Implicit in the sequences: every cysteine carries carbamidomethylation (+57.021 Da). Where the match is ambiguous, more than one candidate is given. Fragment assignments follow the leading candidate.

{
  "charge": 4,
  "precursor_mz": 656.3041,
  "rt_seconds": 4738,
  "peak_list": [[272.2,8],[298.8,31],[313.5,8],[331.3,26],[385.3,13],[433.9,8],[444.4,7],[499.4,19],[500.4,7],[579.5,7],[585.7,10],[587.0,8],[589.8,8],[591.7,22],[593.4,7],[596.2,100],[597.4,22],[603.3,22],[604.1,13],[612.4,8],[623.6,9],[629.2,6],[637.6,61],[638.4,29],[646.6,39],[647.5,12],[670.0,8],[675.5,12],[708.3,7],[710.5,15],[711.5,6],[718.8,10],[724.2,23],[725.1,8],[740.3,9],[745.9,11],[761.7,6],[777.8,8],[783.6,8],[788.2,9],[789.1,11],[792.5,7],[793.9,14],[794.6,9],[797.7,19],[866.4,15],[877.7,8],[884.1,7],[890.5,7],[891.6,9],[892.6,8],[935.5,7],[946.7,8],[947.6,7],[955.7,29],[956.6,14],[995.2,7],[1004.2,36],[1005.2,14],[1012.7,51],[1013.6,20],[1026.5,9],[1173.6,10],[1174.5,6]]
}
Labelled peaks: no assignments
Proposed peptide: no reliable match
Precursor neutral mass: 2621.187 Da

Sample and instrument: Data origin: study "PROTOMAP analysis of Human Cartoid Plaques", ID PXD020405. The sample material stems from Homo sapiens. 100 µg protein extract separated on 10% SDS-PAGE; each lane cut into 22 bands, in-gel trypsin digestion; label-free LC-MS/MS on LTQ or LTQ Orbitrap Velos. Recorded for this sample: material: carotid atherosclerotic plaque tissue; clinical group: carotid atherosclerosis; method: SDS-PAGE in-gel tryptic digest, label-free LC-MS/MS; fraction: gel band 7. The proteins had been digested by trypsin. The data were collected using CID fragmentation. Fragments were measured at unit resolution, so match them within 0.5 m/z.